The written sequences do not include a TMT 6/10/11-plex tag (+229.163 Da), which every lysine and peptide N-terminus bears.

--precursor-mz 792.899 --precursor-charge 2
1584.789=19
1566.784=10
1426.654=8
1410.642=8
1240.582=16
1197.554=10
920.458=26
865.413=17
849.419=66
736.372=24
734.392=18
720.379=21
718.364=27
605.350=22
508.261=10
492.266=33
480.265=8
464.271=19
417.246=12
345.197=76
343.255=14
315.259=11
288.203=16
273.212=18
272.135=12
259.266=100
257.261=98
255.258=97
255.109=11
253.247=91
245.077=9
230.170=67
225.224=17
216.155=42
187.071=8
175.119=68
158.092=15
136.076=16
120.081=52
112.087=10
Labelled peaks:
345.20,b1
175.12,y1
230.17,tag ion
849.42,y7
120.08,imm F
718.36,b4-H2O
736.37,b4
720.38,y6
1584.79,precursor
865.41,b5
136.08,imm Y
158.09,y1-NH3
272.14,y2-NH3
1197.55,b8
508.26,b2
112.09,imm R-NH3
480.27,a2
ID: DYLDEAFNVNR (confidence 0.40); alternatively DYLEDAFNVNR (confidence 0.35); alternatively something else (confidence 0.25)
These differ by one swap of neighbours.

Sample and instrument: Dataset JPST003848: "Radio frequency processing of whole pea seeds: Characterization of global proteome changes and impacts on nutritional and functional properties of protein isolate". This sample is of Lathyrus oleraceus subsp. oleraceus origin. The sample: material: seed protein isolate. The peptides come from proteins digested with trypsin. Data were collected on Q Exactive.